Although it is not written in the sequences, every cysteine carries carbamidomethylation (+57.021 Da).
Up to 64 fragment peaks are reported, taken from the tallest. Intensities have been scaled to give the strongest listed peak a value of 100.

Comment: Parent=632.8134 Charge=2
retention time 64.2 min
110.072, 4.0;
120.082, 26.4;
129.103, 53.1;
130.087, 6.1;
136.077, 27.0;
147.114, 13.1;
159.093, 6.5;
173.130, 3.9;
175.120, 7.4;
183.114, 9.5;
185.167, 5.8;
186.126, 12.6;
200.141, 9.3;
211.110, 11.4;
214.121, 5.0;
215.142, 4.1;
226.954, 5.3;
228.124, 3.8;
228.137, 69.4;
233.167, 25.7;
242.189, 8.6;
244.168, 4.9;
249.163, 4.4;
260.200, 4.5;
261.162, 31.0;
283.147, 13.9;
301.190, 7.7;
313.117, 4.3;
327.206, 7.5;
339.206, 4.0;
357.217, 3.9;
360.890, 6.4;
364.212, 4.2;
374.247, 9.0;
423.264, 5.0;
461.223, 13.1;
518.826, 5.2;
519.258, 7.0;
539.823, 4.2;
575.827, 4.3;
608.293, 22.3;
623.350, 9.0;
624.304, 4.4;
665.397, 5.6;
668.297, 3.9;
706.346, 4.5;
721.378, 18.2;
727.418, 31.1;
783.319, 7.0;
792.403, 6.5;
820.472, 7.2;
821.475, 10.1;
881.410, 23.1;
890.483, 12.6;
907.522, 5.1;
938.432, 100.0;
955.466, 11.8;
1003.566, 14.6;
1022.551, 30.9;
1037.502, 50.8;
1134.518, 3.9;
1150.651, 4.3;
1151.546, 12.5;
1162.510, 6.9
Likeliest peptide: INVGCIFCGPK (0.99)
Modified residues: only the fixed ones
Formula: C55H89N15O15S2
Error: +1.5 ppm
Explained intensity: 62%
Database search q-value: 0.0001
Protein match: HBS1-like protein (HBS1L, Q9Y450)
Residues: 562-572
Protein's organism: Homo sapiens
Order not shown by the fragments: none
Fragment annotation: 120.08 (Imm-F) | 129.10 (y1-H2O) | 130.09 (y1-NH3) | 147.11 (y1) | 186.13 (int. NV-CO) | 200.14 (a2) | 211.11 (b2-NH3) | 214.12 (int. NV) | 228.14 (b2) | 233.17 (int. IF-CO) | 244.17 (y2) | 261.16 (int. IF) | 301.19 (y3) | 327.21 (b3) | 461.22 (y4) | 519.26 (y9(2+)) | 608.29 (y5) | 624.30 (precursor-NH3(2+)) | 721.38 (y6) | 881.41 (y7) | 938.43 (y8) | 1037.50 (y9) | 1134.52 (y10-NH3) | 1151.55 (y10)

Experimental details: The material is from Homo sapiens. The sample: strain: HEK293T; material: cells. Digestion enzyme: trypsin. Spectrometer: Orbitrap Fusion Lumos.